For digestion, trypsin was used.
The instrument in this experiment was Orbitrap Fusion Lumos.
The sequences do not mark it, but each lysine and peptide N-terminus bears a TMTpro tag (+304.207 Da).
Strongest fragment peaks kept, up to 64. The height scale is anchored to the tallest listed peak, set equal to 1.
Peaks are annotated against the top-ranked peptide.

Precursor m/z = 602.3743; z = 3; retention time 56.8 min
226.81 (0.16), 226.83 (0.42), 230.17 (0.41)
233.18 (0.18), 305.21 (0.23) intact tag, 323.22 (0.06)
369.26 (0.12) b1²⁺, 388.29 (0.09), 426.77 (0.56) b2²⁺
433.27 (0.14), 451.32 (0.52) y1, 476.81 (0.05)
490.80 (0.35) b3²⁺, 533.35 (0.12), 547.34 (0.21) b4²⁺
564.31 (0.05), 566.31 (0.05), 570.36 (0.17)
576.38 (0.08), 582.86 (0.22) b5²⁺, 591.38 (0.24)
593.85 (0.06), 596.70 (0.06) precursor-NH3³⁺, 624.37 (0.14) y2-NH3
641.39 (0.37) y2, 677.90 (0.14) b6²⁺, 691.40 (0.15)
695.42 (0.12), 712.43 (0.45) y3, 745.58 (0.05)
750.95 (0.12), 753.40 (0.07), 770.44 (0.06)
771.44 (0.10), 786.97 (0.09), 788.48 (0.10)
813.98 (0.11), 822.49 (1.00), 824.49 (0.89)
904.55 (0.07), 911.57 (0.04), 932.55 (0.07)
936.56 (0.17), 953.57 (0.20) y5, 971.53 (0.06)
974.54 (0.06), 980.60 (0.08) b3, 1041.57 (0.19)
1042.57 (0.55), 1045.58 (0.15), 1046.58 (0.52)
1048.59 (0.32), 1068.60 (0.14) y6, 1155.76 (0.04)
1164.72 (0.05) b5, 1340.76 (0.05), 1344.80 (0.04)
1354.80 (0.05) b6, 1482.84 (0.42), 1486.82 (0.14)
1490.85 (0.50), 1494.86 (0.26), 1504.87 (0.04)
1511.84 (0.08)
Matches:
#1 KDQLAW[+3.9949]K	0.90
Modifications: oxidation to kynurenine on W6 | Molecular formula: C64[13C]21H140N14[15N]6O21 | Calculated monoisotopic mass: 1804.1029 Da | Precursor error: -1.0 ppm | Explained intensity: 30% | Cleavages seen: 6 of 6 | Protein's organism: Bdellovibrio bacteriovorus | Observed mass: 1804.101 Da | Order not shown by the fragments: none